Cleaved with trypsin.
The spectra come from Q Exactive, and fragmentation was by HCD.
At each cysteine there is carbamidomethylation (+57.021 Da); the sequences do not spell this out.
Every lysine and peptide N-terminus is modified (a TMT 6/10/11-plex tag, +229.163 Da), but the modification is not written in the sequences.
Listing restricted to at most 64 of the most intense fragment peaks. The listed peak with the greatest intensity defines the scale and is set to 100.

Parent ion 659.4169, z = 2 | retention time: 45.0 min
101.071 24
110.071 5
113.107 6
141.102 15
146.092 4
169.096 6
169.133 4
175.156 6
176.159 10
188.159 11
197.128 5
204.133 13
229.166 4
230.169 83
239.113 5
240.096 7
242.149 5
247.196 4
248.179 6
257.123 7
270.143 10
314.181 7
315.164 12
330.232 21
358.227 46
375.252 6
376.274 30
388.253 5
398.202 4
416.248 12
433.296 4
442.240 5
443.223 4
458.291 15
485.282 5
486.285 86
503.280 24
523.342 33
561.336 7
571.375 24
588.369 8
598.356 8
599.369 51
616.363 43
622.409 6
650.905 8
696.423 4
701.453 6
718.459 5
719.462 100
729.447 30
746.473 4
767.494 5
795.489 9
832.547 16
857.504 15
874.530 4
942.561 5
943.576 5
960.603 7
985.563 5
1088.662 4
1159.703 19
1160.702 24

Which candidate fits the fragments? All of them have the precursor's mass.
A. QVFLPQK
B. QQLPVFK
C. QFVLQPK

QQLPVFK, choice B. Match counts for b and y ions: 4 for A, 12 for B and 4 for C.

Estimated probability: 0.90
Alternative assignments: QQIPVFK, 0.05
Peaks accounted for, taking the likeliest candidate:
376.274	y1 +K
523.342	y2 +F
622.409	y3 +V
719.462	y4 +P
832.547	y5 +L
960.603	y6 +Q
358.227	b1 +Q
486.285	b2 +Q
599.369	b3 +L
696.423	b4 +P
795.489	b5 +V
942.561	b6 +F
701.453	y4-H2O
943.576	y6-NH3
330.232	a1
458.291	a2
571.375	a3
767.494	a5
650.905	prec-NH3++
169.133	internal PV-CO
197.128	internal PV
242.149	internal QL
101.071	Imm-Q
230.169	intact tag